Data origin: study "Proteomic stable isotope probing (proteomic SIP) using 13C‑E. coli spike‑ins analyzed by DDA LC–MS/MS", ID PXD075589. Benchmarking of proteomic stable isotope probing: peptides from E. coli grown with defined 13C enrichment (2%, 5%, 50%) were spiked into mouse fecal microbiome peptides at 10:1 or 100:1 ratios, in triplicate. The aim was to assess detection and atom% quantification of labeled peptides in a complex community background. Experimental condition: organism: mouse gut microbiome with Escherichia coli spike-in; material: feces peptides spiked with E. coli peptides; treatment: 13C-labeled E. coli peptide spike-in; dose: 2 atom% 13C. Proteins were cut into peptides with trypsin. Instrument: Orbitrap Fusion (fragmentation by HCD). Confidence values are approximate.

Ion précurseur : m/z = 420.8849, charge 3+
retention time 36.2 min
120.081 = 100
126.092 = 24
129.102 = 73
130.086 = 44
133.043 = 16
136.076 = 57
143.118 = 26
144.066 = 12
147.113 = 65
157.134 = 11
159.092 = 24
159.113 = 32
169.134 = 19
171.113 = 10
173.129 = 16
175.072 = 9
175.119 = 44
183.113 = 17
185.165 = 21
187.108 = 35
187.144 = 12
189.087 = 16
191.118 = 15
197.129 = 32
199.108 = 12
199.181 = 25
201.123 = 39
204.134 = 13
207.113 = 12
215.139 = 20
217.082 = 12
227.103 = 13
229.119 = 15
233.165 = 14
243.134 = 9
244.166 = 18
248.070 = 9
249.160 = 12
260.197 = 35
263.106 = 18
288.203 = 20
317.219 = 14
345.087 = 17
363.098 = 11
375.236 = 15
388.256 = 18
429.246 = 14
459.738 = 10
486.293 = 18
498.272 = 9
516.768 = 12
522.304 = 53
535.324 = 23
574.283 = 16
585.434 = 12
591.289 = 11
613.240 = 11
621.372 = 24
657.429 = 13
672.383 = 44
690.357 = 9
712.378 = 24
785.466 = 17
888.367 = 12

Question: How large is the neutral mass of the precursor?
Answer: Neutral mass: 1259.633 Da; formula: (m/z − 1.00728) × 3.

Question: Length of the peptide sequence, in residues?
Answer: Its length is 11 residues.

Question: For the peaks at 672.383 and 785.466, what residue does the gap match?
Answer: A difference of 113.083 is observed; it matches leucine or isoleucine (L/I), residue mass 113.084.

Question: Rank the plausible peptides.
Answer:
#1 IDSC[Carbamidomethyl]IHFAGLK, 0.99

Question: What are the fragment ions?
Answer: y1 147.11 | y2 260.20 | y3 317.22 | y3^2 159.11 | y4 388.26 | y5 535.32 | y6 672.38 | y7 785.47 | y9^2 516.77 | y10^2 574.28 | b2 229.12 | y1-18 129.10 | y1-17 130.09 | a2 201.12 | int. DSC[Carbamidomethyl]-18 345.09 | int. DSC[Carbamidomethyl] 363.10 | immonium F 120.08 | immonium C(cam) 133.04

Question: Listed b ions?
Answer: b2.

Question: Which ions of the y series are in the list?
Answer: y1, y2, y3, y4, y5, y6, y7, y9 and y10.

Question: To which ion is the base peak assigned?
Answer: The annotation at m/z 120.081 is immonium F, which stands for the immonium ion of phenylalanine.

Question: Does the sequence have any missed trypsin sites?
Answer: Zero.